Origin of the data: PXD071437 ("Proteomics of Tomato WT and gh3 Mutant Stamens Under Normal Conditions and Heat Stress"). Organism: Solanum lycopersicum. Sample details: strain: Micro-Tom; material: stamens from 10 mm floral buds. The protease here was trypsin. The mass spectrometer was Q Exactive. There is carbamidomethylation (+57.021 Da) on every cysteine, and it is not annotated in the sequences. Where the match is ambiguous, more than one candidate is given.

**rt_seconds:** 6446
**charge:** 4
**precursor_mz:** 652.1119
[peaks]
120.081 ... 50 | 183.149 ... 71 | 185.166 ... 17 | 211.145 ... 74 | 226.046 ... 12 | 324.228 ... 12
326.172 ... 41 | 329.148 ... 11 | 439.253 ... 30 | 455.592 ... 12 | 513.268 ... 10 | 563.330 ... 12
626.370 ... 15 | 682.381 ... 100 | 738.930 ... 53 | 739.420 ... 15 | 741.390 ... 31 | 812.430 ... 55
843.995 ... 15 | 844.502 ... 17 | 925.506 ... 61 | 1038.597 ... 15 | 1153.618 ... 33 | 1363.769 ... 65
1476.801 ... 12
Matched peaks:
- y5+, 626.370
- y6+, 741.390
- y7+, 812.430
- y8+, 925.506
- y9+, 1038.597
- y10+, 1153.618
- y12+, 1363.769
- y12++, 682.381
- y13++, 738.930
- y15++, 843.995
- b5+, 513.268
- int PI-CO, 183.149
- int PI, 211.145
- int PIL, 324.228
- int PLD, 326.172
- int QEA, 329.148
- int LPLD, 439.253
- imm(F), 120.081
- y15++ isotope, 844.502
Peptide call: AALQEAFSTPILPLDILADRPPEK
How sure: 0.90
Mass error: +0.8 ppm | Bonds covered: 10 of 23 | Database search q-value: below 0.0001 | Species: Solanum lycopersicum | Residues the ladder does not order: A1-E5, A6-T9, P10-I11, P13-L14, R20-K24